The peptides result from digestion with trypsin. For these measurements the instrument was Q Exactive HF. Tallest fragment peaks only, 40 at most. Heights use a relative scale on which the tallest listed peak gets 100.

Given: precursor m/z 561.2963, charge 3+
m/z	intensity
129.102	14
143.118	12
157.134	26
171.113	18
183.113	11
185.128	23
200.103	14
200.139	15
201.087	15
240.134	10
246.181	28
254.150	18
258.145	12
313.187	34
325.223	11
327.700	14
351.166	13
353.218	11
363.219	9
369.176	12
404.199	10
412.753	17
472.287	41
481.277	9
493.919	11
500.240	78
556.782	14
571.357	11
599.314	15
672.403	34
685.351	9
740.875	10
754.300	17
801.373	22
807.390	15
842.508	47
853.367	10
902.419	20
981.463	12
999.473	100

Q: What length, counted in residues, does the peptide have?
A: 16 residues.

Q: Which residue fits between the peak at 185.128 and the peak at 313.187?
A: The step is 128.059; glutamine (Q) has residue mass 128.059 and matches it.

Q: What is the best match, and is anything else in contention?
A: LAQVGTLPTSDTHDVK (99%)

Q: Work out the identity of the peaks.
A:
- y1-H2O, 129.102
- a2, 157.134
- b2, 185.128
- internal AQ, 200.103
- internal VGT-H2O, 240.134
- y2, 246.181
- internal VGT, 258.145
- b3, 313.187
- y9^2, 500.240
- y10^2, 556.782
- y5, 599.314
- y13^2, 685.351
- y7, 801.373
- y8, 902.419
- y9-H2O, 981.463
- y9, 999.473

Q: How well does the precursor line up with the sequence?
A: The calculated value is m/z 561.2967, and the resulting error is -0.7 ppm.

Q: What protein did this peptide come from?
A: NAD(P)/FAD-dependent oxidoreductase (JH395_10135, A0A162F2V9, Lactiplantibacillus plantarum), residues 345 to 360; the same sequence is also encoded elsewhere (other genes: 1).

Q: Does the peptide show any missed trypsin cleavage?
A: No site was missed.